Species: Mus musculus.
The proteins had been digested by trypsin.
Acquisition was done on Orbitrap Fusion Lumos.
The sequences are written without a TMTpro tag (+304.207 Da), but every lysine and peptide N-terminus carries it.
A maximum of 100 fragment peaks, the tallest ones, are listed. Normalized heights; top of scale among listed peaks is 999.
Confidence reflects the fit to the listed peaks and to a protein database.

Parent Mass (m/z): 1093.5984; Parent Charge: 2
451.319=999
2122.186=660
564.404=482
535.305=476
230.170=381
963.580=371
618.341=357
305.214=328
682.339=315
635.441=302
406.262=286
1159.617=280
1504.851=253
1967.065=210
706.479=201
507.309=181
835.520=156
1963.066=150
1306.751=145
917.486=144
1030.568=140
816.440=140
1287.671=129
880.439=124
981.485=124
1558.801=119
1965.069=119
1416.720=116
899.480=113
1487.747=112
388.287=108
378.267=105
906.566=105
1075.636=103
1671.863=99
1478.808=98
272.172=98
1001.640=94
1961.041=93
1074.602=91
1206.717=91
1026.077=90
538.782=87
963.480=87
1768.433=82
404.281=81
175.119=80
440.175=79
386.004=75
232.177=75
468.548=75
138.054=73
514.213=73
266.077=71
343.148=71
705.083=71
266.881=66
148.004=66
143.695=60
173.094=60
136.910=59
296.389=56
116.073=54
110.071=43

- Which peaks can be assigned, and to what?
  {"451.319": "y1 +K", "564.404": "y2 +I", "635.441": "y3 +A", "706.479": "y4 +A", "835.520": "y5 +E", "963.580": "y7 +GA", "1306.751": "y10 +TLE", "1504.851": "y12 +PT", "406.262": "b1 +T", "535.305": "b2 +E", "682.339": "b3 +M[Oxidation]", "880.439": "b5 +PT", "981.485": "b6 +T", "1074.602": "y8-H2O", "618.341": "b3-CH4SO", "816.440": "b5-CH4SO", "917.486": "b6-CH4SO", "963.480": "b6-H2O", "1030.568": "b7-CH4SO", "1159.617": "b8-CH4SO", "1287.671": "b10-CH4SO", "1416.720": "b11-CH4SO", "1487.747": "b12-CH4SO", "1671.863": "b14-CH4SO", "378.267": "a1", "507.309": "a2", "305.214": "tag ion"}

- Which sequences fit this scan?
  TEM[Oxidation]PTTLEGAEAAIK [0.99]

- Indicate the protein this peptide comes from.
  Spectrin beta chain, non-erythrocytic 1 (Sptbn1, Q62261), residues 1195 to 1209.

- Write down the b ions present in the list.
  b1, b2, b3, b5 and b6.

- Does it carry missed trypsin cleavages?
  None were missed.